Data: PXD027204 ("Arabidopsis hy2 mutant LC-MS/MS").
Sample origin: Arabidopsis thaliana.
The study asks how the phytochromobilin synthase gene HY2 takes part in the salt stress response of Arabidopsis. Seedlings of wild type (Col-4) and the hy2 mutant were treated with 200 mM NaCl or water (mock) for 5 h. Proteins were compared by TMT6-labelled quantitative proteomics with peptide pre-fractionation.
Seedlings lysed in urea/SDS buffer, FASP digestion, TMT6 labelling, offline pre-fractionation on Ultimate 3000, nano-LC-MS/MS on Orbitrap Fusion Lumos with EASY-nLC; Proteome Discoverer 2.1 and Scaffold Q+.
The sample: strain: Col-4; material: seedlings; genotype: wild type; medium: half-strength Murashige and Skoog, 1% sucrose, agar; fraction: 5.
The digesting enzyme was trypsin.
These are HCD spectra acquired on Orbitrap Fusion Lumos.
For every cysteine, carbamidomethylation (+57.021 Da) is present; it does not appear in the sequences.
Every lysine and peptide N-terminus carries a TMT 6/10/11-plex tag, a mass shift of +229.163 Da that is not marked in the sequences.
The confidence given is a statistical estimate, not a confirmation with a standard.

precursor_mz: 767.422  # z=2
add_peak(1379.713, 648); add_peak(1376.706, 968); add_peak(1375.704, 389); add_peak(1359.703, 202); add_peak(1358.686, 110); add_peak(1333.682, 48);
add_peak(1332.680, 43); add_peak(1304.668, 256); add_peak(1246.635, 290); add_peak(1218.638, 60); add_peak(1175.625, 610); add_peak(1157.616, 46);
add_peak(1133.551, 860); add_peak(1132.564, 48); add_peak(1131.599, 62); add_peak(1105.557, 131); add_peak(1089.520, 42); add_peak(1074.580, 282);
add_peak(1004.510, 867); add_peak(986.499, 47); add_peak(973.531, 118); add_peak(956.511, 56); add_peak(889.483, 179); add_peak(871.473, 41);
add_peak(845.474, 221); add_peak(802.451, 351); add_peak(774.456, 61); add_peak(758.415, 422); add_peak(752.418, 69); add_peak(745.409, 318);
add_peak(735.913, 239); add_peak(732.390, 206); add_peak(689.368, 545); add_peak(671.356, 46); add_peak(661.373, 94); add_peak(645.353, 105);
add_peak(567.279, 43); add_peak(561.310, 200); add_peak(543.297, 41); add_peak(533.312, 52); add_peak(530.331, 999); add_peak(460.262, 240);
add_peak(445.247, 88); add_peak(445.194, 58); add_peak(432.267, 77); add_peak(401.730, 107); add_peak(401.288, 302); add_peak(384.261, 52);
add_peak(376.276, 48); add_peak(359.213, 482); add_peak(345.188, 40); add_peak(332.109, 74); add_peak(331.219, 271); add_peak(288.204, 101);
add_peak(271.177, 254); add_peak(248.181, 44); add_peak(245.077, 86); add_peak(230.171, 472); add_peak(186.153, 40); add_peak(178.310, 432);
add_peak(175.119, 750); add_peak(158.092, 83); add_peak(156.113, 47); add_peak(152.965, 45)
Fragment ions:
y1+ +R 175.119
y2+ +L 288.204
y3+ +I 401.288
y4+ +E 530.331
y5+ +D 645.353
y6+ +S 732.390
y7+ +L 845.474
y8+ +Q 973.531
y9+ +T 1074.580
y10+ +T 1175.625
b1+ +E 359.213
b2+ +T 460.262
b3+ +T 561.310
b4+ +Q 689.368
b5+ +L 802.451
b6+ +S 889.483
b7+ +D 1004.510
b8+ +E 1133.551
b9+ +I 1246.635
y1-NH3+ 158.092
y2-NH3+ 271.177
y3-NH3+ 384.261
y8-NH3+ 956.511
y10-H2O+ 1157.616
b3-H2O+ 543.297
b4-H2O+ 671.356
b6-H2O+ 871.473
b7-H2O+ 986.499
a1+ 331.219
a2+ 432.267
a3+ 533.312
a4+ 661.373
a5+ 774.456
a8+ 1105.557
a9+ 1218.638
parent-H2O++ 758.415
int(DE) 245.077
int(SDE) 332.109
int(LSDE) 445.194
intact tag 230.171
Best match: ETTQLSDEILR (99%)
Modifications: only the fixed ones
Formula: C62[13C]4H113N16[15N]O24
Theoretical neutral mass: 1532.8249 Da
Cleavages seen: 10 of 10
Observed mass: 1532.829 Da
Residues the ladder does not order: none